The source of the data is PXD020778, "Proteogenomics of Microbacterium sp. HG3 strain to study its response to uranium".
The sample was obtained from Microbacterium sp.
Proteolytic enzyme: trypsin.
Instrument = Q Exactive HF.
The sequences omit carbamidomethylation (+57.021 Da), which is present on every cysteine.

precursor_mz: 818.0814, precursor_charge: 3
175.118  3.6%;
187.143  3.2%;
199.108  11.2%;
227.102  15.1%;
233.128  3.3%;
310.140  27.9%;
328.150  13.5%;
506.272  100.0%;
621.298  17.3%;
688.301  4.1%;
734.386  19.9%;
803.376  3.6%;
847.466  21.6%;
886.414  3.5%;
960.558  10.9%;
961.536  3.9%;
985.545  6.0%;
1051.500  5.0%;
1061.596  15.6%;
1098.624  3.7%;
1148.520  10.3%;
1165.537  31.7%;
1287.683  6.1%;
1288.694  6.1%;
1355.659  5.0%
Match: VSGPHGPGNTFNPETLLLDPYAR (probable)
Modifications: none | Formula: C110H166N30O34 | Monoisotopic mass: 2451.2183 Da | Order not shown by the fragments: V1-N9, T10-F11, P13-E14, P20-A22
Fragment matches: 175.118 y1; 199.108 internal-PE-CO; 227.102 internal-PE; 310.140 internal-PET-H2O; 328.150 internal-PET; 506.272 y4; 621.298 y5; 734.386 y6; 803.376 b9; 847.466 y7; 886.414 b10-H2O; 960.558 y8; 1051.500 b11; 1061.596 y9; 1148.520 b12-NH3; 1165.537 b12; 1287.683 y11; 1288.694 y11 13C